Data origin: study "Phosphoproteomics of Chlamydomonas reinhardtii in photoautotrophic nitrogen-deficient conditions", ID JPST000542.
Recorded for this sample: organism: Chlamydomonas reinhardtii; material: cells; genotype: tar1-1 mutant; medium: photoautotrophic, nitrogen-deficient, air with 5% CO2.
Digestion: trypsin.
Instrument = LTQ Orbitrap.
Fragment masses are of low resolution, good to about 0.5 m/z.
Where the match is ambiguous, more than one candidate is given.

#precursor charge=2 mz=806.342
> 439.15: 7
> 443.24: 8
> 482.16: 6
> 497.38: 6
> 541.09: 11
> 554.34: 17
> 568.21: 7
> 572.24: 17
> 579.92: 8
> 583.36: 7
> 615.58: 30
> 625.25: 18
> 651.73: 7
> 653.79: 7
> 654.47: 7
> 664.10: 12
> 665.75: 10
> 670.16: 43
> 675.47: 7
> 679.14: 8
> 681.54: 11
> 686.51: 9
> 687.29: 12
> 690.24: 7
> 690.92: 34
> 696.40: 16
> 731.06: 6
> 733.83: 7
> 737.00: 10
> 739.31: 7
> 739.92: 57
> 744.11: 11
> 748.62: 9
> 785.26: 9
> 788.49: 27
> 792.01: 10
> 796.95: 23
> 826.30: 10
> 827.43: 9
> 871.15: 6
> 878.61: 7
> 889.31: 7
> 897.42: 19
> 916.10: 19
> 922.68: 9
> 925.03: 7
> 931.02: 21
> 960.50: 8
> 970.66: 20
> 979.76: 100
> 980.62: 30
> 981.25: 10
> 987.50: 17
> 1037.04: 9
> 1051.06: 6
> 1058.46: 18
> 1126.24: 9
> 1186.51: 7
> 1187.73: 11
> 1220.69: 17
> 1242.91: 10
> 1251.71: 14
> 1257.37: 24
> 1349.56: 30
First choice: LLQAQAALS[+79.9663]DEEED
Reliability: high
Modifications: phosphorylation on S9; Elemental formula: C63H103N16O31P; Calculated monoisotopic mass: 1610.6713 Da; Matched intensity: 24%; Backbone bonds with an ion: 7 of 13; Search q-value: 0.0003; Residues whose order the peaks leave open: L1-Q3, L8-E11, E13-D14
Peak assignments:
m/z 554.34: b5
m/z 625.25: b6
m/z 696.40: b7
m/z 785.26: y6-H2O
m/z 878.61: b9-H3PO4
m/z 889.31: y8-H3PO4
m/z 916.10: y7
m/z 960.50: y9-H3PO4
m/z 987.50: y8
m/z 1058.46: y9
m/z 1186.51: y10
m/z 1220.69: b11
m/z 1251.71: b12-H3PO4
m/z 1257.37: y11
m/z 1349.56: b12